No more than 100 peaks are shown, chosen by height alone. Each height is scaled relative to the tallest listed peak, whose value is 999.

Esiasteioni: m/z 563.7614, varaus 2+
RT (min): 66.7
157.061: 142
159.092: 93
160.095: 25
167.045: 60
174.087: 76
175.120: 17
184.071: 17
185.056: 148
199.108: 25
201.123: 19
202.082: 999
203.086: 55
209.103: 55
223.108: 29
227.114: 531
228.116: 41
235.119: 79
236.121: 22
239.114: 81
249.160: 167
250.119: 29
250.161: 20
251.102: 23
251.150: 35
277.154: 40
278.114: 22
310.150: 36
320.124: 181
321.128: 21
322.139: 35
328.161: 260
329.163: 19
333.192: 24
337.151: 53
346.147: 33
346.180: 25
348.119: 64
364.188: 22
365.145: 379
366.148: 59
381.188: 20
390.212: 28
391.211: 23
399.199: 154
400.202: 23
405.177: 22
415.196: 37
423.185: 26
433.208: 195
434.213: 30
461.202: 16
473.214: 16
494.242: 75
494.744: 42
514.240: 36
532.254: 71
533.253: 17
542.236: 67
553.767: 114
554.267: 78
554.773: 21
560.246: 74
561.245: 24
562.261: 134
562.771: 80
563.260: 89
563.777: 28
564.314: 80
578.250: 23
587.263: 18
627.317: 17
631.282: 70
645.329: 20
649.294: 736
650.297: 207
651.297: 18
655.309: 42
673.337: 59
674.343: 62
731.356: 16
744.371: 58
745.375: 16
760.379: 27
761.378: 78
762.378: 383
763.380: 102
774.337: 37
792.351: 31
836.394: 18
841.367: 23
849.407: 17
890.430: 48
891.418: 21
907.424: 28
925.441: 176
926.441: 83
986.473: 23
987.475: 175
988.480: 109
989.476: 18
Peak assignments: 202.082 b2; 649.294 y6; 227.114 y2; 762.378 y7; 365.145 b3; 328.161 y3; 650.297 y6 M+1; 925.441 y8; 249.160 internal-YI-CO; 399.199 y4; 185.056 b2-NH3; 763.380 y7 M+1; 926.441 y8 M+1; 239.114 internal-TH; 174.087 a2; 631.282 y6-H2O; 348.119 b3-NH3; 366.148 b3 M+1; 744.371 y7-H2O; 203.086 b2 M+1; 209.103 y2-H2O; 337.151 a3; 228.116 y2 M+1; 277.154 internal-YI; 310.150 y3-H2O; 322.139 internal-SYA; 250.119 internal-NY-CO; 223.108 internal-SY-CO; 907.424 y8-H2O; 423.185 internal-SYAT; 400.202 y4 M+1; 251.102 internal-SY; 278.114 internal-NY; 364.188 internal-YIS; 250.161 internal-YI-CO M+1; 381.188 y4-H2O; 329.163 y3 M+1; 201.123 internal-IS; 651.297 y6 M+2; 184.071 b2-H2O; 473.214 internal-YATH; 461.202 b4-NH3; 745.375 y7-H2O M+1
Best match: SNYISYATHA (confident)
Formula: C50H71N13O17
Error: -0.7 ppm
Explained intensity: 64%
Backbone bonds with an ion: 6 of 9
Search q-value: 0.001
Protein: Ferredoxin oxidoreductase alpha subunit (forA1, O67254)
Specificity: one end was not made by the enzyme
Order taken from the database: S1-N2, S5-Y6, H9-A10

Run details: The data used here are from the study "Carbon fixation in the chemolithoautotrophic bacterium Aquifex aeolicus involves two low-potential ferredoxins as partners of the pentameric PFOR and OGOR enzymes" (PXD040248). The sample was taken from Aquifex aeolicus. Sample details: strain: VF5; material: cells; medium: SME mineral medium with thiosulfate under H2/CO2; time: late exponential phase; extract: total protein extract (5% SDS), S-Trap digestion. For digestion, trypsin was used. These are HCD spectra acquired on Q Exactive.